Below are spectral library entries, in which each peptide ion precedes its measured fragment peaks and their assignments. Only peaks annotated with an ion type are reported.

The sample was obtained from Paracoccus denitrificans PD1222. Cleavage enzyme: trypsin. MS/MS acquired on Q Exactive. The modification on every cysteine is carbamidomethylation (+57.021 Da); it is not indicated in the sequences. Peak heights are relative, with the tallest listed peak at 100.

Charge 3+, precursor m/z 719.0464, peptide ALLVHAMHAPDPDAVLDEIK
  157.134  62 [a2]
  185.093  23 [internal PD-CO]
  185.129  75 [b2]
  199.180  23 [internal LL-CO]
  209.105  20 [internal HA]
  213.088  51 [internal PD]
  227.175  32 [internal LL]
  237.136  5 [internal VH]
  260.197  31 [y2]
  284.124  21 [internal APD]
  298.213  57 [b3]
  340.145  21 [internal HAM]
  371.231  14 [y3-H2O]
  383.192  18 [internal PDAV]
  389.241  10 [y3]
  397.281  10 [b4]
  411.182  9 [internal AMHA]
  437.243  49 [b8^2]
  472.759  20 [b9^2]
  477.203  11 [internal HAMH]
  500.272  33 [y9^2]
  504.266  13 [y4]
  534.341  12 [b5]
  578.800  23 [b11^2]
  605.377  21 [b6]
  606.307  13 [y11^2]
  611.304  5 [internal PDAVLD]
  617.351  28 [y5]
  684.845  5 [b13^2]
  716.422  10 [y6]
  736.423  24 [b7]
  787.456  28 [y7]
  873.473  27 [b8]
  879.928  15 [y16^2]
  902.475  12 [y8]
  929.465  16 [y17^2]
  944.511  30 [b9]
  986.007  18 [y18^2]
  999.538  100 [y9]
  1114.553  13 [y10]
  1211.617  56 [y11]
  1282.662  10 [y12]
Estimated probability: 99%

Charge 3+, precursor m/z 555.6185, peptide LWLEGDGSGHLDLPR
  159.092  25 [imm W]
  175.119  48 [y1]
  255.147  25 [y2-NH3]
  272.175  100 [y2]
  300.171  66 [b2]
  385.256  47 [y3]
  476.255  25 [y9^2]
  500.283  28 [y4]
  533.768  7 [y10^2]
  562.278  27 [y11^2]
  613.366  11 [y5]
  617.796  8 [y12-H2O^2]
  626.802  9 [y12^2]
  683.342  12 [y13^2]
  750.422  10 [y6]
  807.447  7 [y7]
  951.498  10 [y9]
  1123.552  29 [y11]
Estimated probability: 99%

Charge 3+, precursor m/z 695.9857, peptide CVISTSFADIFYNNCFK
  147.113  10 [y1]
  187.071  10 [internal AD]
  201.124  24 [internal IS]
  207.114  3 [internal SF-CO]
  219.113  4 [internal FA]
  229.095  3 [internal NN]
  229.118  3 [internal DI]
  232.112  60 [a2]
  233.165  10 [internal IF-CO]
  235.109  3 [internal SF]
  260.107  64 [b2]
  261.158  3 [internal IF]
  275.081  4 [internal NC]
  278.114  8 [internal YN]
  283.144  20 [internal FY-CO]
  294.180  14 [y2]
  311.137  4 [internal FY]
  334.140  22 [internal FAD]
  345.193  3 [a3]
  373.190  34 [b3]
  389.123  7 [internal NNC]
  392.156  4 [internal YNN]
  421.171  4 [internal SFAD]
  442.215  14 [b4-H2O]
  454.212  20 [y3]
  460.224  14 [b4]
  496.717  3 [y7^2]
  539.224  3 [internal FYNN]
  543.261  11 [b5-H2O]
  551.229  9 [y4-NH3]
  568.254  26 [y4]
  630.292  28 [b6-H2O]
  648.299  9 [b6]
  665.274  10 [y5-NH3]
  682.300  66 [y5]
  777.355  9 [b7-H2O]
  795.371  4 [b7]
  828.342  11 [y6-NH3]
  845.362  100 [y6]
  975.404  4 [y7-NH3]
  981.435  29 [b9]
  992.431  93 [y7]
  1105.515  10 [y8]
  1220.546  14 [y9]
Estimated probability: 99%

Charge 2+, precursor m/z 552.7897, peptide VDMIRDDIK
  84.082  35 [imm K-NH3]
  86.097  37 [imm L/I]
  101.108  4 [imm K]
  104.053  14 [imm M]
  112.088  3 [imm R-NH3]
  129.103  56 [y1-H2O]
  130.087  39 [y1-NH3]
  147.113  85 [y1]
  187.108  11 [a2]
  215.103  15 [b2]
  242.186  9 [y2-H2O]
  260.197  89 [y2]
  346.142  4 [b3]
  375.222  3 [y3]
  423.196  1 [b7^2]
  445.743  11 [y7^2]
  490.252  1 [y4]
  500.247  1 [internal IRDD]
  503.256  5 [y8^2]
  516.259  1 [internal DMIR]
  543.786  1 [precursor-H2O^2]
  544.282  10 [precursor-NH3^2]
  615.325  2 [b5]
  646.351  3 [y5]
  730.358  5 [b6]
  759.439  4 [y6]
  827.373  2 [b7-H2O]
  845.383  100 [b7]
  890.475  11 [y7]
  930.468  3 [a8]
  958.466  10 [b8]
  987.488  2 [y8-H2O]
  1005.505  14 [y8]
Estimated probability: 99%

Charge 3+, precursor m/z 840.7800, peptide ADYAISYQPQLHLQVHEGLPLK
  183.150  7 [internal LP-CO]
  185.129  5 [internal AI]
  187.072  8 [b2]
  201.124  3 [internal IS]
  207.113  8 [internal YA-CO]
  211.144  5 [internal LP]
  223.108  9 [internal SY-CO]
  226.119  9 [internal QP]
  228.134  2 [internal QV]
  235.107  17 [internal YA]
  251.103  11 [internal SY]
  260.199  2 [y2]
  272.161  2 [internal AIS]
  279.098  7 [internal DY]
  292.129  9 [internal YQ]
  300.157  2 [internal EGL]
  322.140  6 [a3]
  332.124  6 [b3-H2O]
  339.203  8 [internal PQL]
  339.240  3 [y3-H2O]
  348.192  3 [internal YAI]
  350.135  100 [b3]
  357.251  57 [y3]
  379.162  7 [internal SYQ]
  393.177  13 [a4]
  403.162  3 [b4-H2O]
  421.172  61 [b4]
  435.225  3 [internal YAIS]
  470.333  2 [y4]
  476.264  2 [internal PQLH]
  506.265  7 [a5]
  527.357  9 [y5]
  534.257  10 [b5]
  589.345  2 [internal PQLHL]
  621.290  3 [b6]
  635.869  3 [y11^2]
  656.395  7 [y6]
  692.405  2 [y12^2]
  793.460  11 [y7]
  804.966  59 [y14^2]
  859.992  6 [y15-H2O^2]
  860.483  22 [y15-NH3^2]
  892.525  5 [y8]
  950.529  13 [y16^2]
  985.534  2 [y17-NH3^2]
  994.044  43 [y17^2]
  1020.591  11 [y9]
  1050.587  16 [y18^2]
  1086.104  8 [y19^2]
  1133.670  9 [y10]
  1253.698  6 [y11-NH3]
  1270.720  19 [y11]
  1383.810  8 [y12]
  1608.929  25 [y14]
Estimated probability: 99%

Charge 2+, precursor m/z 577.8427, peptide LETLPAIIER
  84.045  8 [imm E-H2O]
  86.097  94 [imm L/I]
  102.056  14 [imm E]
  141.102  3 [internal PA-CO]
  158.093  2 [y1-NH3]
  169.097  6 [internal PA]
  175.119  19 [y1]
  183.149  9 [internal LP-CO]
  211.145  3 [internal LP]
  215.139  42 [a2]
  243.134  46 [b2]
  282.183  5 [internal LPA]
  326.171  30 [b3-H2O]
  344.182  31 [b3]
  349.714  16 [y6^2]
  417.247  3 [y3]
  439.255  2 [b4-H2O]
  530.334  3 [y4]
  601.363  7 [y5]
  698.420  100 [y6]
  811.502  8 [y7]
  912.550  35 [y8]
  1041.596  2 [y9]
Estimated probability: 99%